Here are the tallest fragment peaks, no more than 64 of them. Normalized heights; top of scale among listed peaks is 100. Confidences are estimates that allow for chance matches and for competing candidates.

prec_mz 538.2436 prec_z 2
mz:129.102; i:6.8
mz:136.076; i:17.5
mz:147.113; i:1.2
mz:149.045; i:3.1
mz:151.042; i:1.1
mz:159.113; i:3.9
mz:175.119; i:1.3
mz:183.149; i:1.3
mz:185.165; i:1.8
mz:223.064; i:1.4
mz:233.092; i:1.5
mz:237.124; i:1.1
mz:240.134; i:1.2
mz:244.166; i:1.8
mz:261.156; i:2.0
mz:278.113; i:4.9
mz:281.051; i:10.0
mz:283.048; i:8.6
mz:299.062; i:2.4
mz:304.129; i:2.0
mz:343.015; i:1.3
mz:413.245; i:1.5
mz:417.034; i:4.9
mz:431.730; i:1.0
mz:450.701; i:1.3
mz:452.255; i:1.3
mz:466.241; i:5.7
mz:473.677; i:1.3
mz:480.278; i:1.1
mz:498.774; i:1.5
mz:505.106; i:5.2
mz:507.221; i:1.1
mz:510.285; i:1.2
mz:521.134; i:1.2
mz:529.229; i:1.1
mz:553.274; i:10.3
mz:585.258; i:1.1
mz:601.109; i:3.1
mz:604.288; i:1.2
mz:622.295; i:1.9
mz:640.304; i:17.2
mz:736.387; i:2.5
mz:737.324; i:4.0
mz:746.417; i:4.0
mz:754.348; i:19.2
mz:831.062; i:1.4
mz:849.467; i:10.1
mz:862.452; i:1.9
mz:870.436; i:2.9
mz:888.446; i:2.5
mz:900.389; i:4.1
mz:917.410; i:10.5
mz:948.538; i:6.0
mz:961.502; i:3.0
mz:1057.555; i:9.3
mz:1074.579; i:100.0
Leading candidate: GTYNSSGAYR [0.99]
Elemental formula: C45H66N14O17; Share of listed intensity explained: 29%; Bonds covered: 6 of 9; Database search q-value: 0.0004; Protein match: Unconventional myosin-X (MYO10, Q9HD67); Species: Homo sapiens; Observed mass: 1074.473 Da; Residues the ladder does not order: G1-T2, G7-Y9
What each peak is:
m/z 175.119: y1
m/z 466.241: y4
m/z 553.274: y5
m/z 640.304: y6
m/z 754.348: y7
m/z 917.410: y8
m/z 622.295: y6-18
m/z 737.324: y7-17
m/z 900.389: y8-17
m/z 304.129: b3-18
m/z 136.076: immonium Y

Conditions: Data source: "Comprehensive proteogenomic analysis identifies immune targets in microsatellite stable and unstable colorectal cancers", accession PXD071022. Sample source (organism): Homo sapiens. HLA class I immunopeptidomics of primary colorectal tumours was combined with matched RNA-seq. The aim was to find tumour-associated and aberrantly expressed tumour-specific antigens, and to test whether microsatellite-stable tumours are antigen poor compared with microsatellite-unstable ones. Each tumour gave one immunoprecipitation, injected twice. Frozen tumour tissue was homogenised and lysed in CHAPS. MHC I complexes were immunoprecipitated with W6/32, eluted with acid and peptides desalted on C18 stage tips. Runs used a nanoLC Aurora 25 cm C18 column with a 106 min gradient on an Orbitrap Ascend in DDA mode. Recorded for this sample: material: primary tumor tissue (colon); clinical group: colorectal adenocarcinoma; extract: HLA class I peptides (W6/32 immunoprecipitation). Sample preparation did not include digestion with a protease. Measured on Orbitrap Ascend.